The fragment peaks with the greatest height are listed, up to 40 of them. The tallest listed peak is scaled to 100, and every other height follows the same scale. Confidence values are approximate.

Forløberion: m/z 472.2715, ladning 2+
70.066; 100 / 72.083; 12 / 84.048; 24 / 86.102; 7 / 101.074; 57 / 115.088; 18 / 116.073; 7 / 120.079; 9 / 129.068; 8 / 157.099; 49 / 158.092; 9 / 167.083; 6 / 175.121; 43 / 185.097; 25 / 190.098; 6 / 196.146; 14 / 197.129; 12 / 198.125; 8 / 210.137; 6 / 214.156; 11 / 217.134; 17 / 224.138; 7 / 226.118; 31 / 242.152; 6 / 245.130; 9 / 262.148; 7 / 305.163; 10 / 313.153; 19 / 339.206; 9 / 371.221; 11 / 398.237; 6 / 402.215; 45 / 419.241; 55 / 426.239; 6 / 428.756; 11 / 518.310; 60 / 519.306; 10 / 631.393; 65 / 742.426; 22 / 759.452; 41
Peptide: SPQIVPFR [99%]
Elemental formula: C44H70N12O11 | Theoretical neutral mass: 942.5287 Da | Precursor mass error: -0.3 ppm | Explained intensity: 90% | Bond coverage: 6 of 7 | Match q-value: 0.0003 | Source protein: L-2-hydroxyglutarate dehydrogenase, mitochondrial (410999, A0A7M7GZX1) | Protein's organism: Apis mellifera | Neutral mass: 942.528 Da | Residues the ladder does not order: P6-F7
Interpreted peaks:
- 70.066: imm. P
- 72.083: imm. V
- 84.048: imm. Q-NH3
- 101.074: imm. Q
- 120.079: imm. F
- 157.099: a2
- 158.092: y1-NH3
- 167.083: b2-H2O
- 175.121: y1
- 185.097: b2
- 197.129: int. VP
- 198.125: int. PQ-CO
- 214.156: int. QI-CO
- 217.134: int. PF-CO
- 226.118: int. PQ
- 242.152: int. QI
- 245.130: int. PF
- 305.163: y2-NH3
- 313.153: b3
- 339.206: int. PQI
- 398.237: a4
- 402.215: y3-NH3
- 419.241: y3
- 426.239: b4
- 428.756: y7++
- 518.310: y4
- 519.306: y4 isotope
- 631.393: y5
- 742.426: y6-NH3
- 759.452: y6

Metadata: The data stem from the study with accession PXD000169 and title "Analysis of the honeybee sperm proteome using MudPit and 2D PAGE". The sample was sourced from Apis mellifera. Sample details: material: sperm; time: adult male, 2-3 weeks after emergence; method: MudPIT, strong cation exchange then C18, Agilent QTOF. The proteins were cleaved with trypsin.